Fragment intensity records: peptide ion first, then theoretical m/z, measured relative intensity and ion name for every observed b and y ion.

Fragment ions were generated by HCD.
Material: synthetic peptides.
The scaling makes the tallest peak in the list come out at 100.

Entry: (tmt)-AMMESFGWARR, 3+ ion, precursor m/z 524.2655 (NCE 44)
166.114 1 y_2++
175.119 90 y_1
201.632 3 y_3++
294.672 7 y_4++
301.207 56 b_1
323.183 10 y_5++
331.220 3 y_2
396.717 9 y_6++
402.257 7 y_3
432.248 100 b_2
440.233 24 y_7++
504.754 2 y_8++
563.288 52 b_3
570.274 3 y_9++
588.336 2 y_4
635.795 7 y_10++
645.358 8 y_5
692.331 41 b_4
698.839 3 b_10++
779.363 20 b_5
792.426 2 y_6
879.458 2 y_7
926.431 2 b_6
983.453 7 b_7
1008.501 1 y_8

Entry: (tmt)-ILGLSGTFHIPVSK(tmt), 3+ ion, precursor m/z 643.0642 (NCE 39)
330.218 3 y_4++
343.254 6 b_1
376.276 8 y_1
456.338 5 b_2
463.308 20 y_2
513.360 4 b_3
562.376 8 y_3
578.340 15 b_9++
579.348 2 y_8++
626.444 9 b_4
634.882 2 b_10++
659.429 100 y_4
713.476 5 b_5
770.497 7 b_6
772.513 6 y_5
871.545 24 b_7
1018.613 29 b_8
1155.672 2 b_9

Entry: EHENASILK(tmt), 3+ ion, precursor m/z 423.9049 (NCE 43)
267.109 40 b_2
376.276 100 y_1
396.151 22 b_3
489.360 61 y_2
510.194 10 b_4
581.231 7 b_5
602.444 5 y_3
668.263 2 b_6

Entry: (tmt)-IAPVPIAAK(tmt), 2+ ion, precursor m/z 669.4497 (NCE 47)
343.254 100 b_1
376.276 37 y_1
414.291 64 b_2
447.313 29 y_2
511.344 13 b_3
518.350 35 y_3
610.413 13 b_4
631.434 5 y_4
728.487 31 y_5
820.549 2 b_6
827.555 2 y_6
924.608 3 y_7
995.645 2 y_8

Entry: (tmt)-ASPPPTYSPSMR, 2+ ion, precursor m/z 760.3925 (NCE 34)
175.119 19 y_1
301.207 58 b_1
306.159 3 y_2
388.239 100 b_2
469.724 5 y_8++
485.292 5 b_3
490.244 9 y_4
518.250 23 y_9++
566.776 21 y_10++
577.276 6 y_5
582.345 1 b_4
610.292 1 y_11++
740.340 4 y_6
780.445 7 b_6
841.387 2 y_7
938.440 14 y_8
943.509 8 b_7
1030.541 13 b_8
1035.493 23 y_9
1132.546 67 y_10
1214.625 1 b_10
1219.578 29 y_11
1345.666 5 b_11

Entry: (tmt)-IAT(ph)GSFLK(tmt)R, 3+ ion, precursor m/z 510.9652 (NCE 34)
175.119 41 y_1
266.692 3 y_2++
323.234 9 y_3++
343.254 15 b_1
396.768 14 y_4++
414.291 11 b_2
440.284 6 y_5++
468.795 100 y_6++
678.888 5 b_8++
739.359 2 b_5

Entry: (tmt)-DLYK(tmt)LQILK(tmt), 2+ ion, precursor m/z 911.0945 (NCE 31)
345.197 14 b_1
376.276 38 y_1
458.281 7 b_2
489.360 25 y_2
489.805 3 b_4++
546.347 3 b_5++
600.926 6 y_6++
602.444 12 y_3
610.376 9 b_6++
621.345 9 b_3
666.918 13 b_7++
682.458 9 y_7++
723.460 17 b_8++
730.502 17 y_4
739.000 100 y_8++
843.586 18 y_5
978.602 18 b_4
1091.687 15 b_5
1200.844 8 y_6
1219.745 19 b_6
1332.829 21 b_7
1363.908 9 y_7
1445.913 26 b_8
1476.992 7 y_8

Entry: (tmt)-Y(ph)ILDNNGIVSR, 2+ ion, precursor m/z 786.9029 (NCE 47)
175.119 80 y_1
262.151 28 y_2
361.219 15 y_3
473.200 100 b_1
474.303 6 y_4
531.325 12 y_5
586.284 54 b_2
645.368 7 y_6
699.368 31 b_3
759.411 38 y_7
814.395 34 b_4
874.438 4 y_8
928.438 13 b_5
987.522 6 y_9
1042.481 6 b_6
1099.502 7 b_7

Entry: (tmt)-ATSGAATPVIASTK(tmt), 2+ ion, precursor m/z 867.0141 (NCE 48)
301.207 67 b_1
376.276 40 y_1
402.255 38 b_2
477.323 20 y_2
489.287 27 b_3
546.308 68 b_4
564.355 27 y_3
594.363 1 y_10++
617.346 100 b_5
635.393 23 y_4
688.383 64 b_6
748.477 13 y_5
789.430 39 b_7
847.545 2 y_6
886.483 2 b_8
944.598 8 y_7
985.552 8 b_9
1098.636 2 b_10

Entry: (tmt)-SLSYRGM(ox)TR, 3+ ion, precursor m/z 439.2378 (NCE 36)
175.119 79 y_1
276.167 24 y_2
317.202 37 b_1
418.745 25 b_5++
430.286 59 b_2
447.256 12 b_6++
480.223 10 y_4
517.318 100 b_3
520.773 5 b_7++
571.297 3 b_8++
680.382 24 b_4

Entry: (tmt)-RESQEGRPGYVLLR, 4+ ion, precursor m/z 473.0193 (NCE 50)
175.119 100 y_1
193.639 14 b_1++
258.161 8 b_2++
288.203 18 y_2
301.677 7 b_3++
358.195 4 b_7+++
365.706 9 b_4++
386.271 7 b_1
401.287 28 y_3
409.250 1 y_7++
409.553 5 b_9+++
430.227 12 b_5++
458.738 13 b_6++
463.907 2 b_10+++
500.355 17 y_4
536.788 3 b_7++
585.315 14 b_8++
602.346 19 b_3
613.826 3 b_9++
663.419 8 y_5
695.357 3 b_10++
720.440 19 y_6
730.405 4 b_4
817.493 26 y_7
859.447 7 b_5
916.469 9 b_6